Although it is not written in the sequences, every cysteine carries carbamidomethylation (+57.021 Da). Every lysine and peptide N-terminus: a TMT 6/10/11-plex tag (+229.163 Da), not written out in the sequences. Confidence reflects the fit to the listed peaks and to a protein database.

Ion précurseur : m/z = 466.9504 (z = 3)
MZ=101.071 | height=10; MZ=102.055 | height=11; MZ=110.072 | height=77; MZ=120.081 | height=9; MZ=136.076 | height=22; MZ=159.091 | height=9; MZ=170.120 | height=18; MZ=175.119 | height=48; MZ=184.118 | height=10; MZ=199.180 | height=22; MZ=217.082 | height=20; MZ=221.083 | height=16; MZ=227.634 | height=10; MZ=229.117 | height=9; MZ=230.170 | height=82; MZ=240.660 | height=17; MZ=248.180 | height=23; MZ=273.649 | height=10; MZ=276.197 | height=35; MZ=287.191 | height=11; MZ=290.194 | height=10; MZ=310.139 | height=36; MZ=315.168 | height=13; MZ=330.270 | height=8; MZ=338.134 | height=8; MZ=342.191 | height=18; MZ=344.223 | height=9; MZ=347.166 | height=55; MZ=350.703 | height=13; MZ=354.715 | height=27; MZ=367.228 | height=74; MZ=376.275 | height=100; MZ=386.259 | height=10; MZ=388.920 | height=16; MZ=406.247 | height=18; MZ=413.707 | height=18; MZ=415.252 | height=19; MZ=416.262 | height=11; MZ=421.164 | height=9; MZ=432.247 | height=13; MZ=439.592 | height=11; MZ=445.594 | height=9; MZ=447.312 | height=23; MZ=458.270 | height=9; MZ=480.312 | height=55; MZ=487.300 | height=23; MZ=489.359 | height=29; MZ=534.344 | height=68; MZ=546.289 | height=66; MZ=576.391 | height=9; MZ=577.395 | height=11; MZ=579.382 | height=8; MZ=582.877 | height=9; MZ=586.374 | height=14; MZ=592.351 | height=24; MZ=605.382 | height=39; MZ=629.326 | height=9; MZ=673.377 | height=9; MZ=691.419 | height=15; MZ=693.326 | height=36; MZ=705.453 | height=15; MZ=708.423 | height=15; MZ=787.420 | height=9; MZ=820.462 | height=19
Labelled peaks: y3 +KES (592.351), y4 +V (691.419), y5 +E (820.462), b1 +H (367.228), b1^2+ (184.118), b2 +L (480.312), b2^2+ (240.660), b3 +V (579.382), b3^2+ (290.194), b4 +E (708.423), b4^2+ (354.715), b6^2+ +VK (582.877), y2-H2O (217.082), internal-EVK (586.374), imm. E (102.055), imm. H (110.072), whole tag (230.170)
Top candidate: HLVEVKES
Chance of being right: 99%
Formula: C57[13C]8H109N13[15N]2O18 | Theoretical neutral mass: 1397.8284 Da | Mass error: +0.7 ppm | Intensity explained: 33% | Backbone bonds with an ion: 6 of 7 | From protein: 50S ribosomal protein L30 (rpmD, A0A6P1ZDA6) | Residues: 50-57 | Precursor neutral mass: 1397.829 Da | Residues the ladder does not order: E7-S8
Likely interfering peptide: AMNM(ox)VASAK (3+), giving y1 (376.275), b2 (432.247), y2 (447.312), y3 (534.344), b3 (546.289), y4 (605.382), b4 (693.326)

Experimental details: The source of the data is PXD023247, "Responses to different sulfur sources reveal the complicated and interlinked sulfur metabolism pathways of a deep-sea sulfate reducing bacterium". The sample was obtained from Oceanidesulfovibrio marinus. Sample details: run type: fraction series; strain: CS1; material: cells. Enzyme used for proteolysis: trypsin. Which instrument and fragmentation? Q Exactive Plus and HCD.